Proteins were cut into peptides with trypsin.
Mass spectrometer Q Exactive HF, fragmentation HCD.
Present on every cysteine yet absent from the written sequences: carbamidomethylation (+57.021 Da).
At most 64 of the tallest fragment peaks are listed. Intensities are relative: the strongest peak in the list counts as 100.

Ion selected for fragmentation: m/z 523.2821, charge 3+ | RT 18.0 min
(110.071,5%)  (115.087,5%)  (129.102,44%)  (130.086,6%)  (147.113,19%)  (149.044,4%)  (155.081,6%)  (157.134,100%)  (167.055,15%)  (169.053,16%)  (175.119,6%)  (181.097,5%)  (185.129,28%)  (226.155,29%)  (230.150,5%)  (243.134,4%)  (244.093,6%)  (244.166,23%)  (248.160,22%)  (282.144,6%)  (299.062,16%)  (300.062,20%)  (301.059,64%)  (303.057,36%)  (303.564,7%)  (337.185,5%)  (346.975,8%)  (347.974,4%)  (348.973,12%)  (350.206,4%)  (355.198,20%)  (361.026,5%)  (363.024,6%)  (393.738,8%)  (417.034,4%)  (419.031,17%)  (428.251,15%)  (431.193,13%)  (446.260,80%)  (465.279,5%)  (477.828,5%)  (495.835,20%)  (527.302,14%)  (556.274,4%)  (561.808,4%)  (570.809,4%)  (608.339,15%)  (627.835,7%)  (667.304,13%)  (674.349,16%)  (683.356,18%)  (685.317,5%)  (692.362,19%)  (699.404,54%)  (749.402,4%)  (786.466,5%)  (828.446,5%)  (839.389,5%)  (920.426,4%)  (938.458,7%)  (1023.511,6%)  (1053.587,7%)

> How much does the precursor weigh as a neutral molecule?
Neutral mass = 3 × (m/z − 1.00728) = 1566.824 Da.

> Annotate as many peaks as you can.
a2 (157.134); y4 (446.260); y7 (699.404); y1-H2O (129.102); internal-PK (226.155); b2 (185.129); y2 (248.160); internal-PKE (355.198); y1 (147.113); y13(2+) (692.362); y13-H2O(2+) (683.356); internal-PKEPGV (608.339); y4-H2O (428.251); y10(2+) (527.302); y10 (1053.587); y12(2+) (627.835); b10 (1023.511); internal-EN (244.093); internal-PG (155.081); y1-NH3 (130.086); y2-H2O (230.150); y8 (828.446); internal-PKE-H2O (337.185); y7(2+) (350.206); y11-H2O(2+) (561.808); y11(2+) (570.809); internal-LE (243.134)

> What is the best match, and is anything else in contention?
* ALENSPKEPGVPTTK (secure, 99%)

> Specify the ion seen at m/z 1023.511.
The ion at m/z 1023.511 is b10, corresponding to the first 10 residues (ALENSPKEPG), charge 1+.

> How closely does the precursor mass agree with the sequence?
With a calculated m/z of 523.2824, the error comes to -0.6 ppm.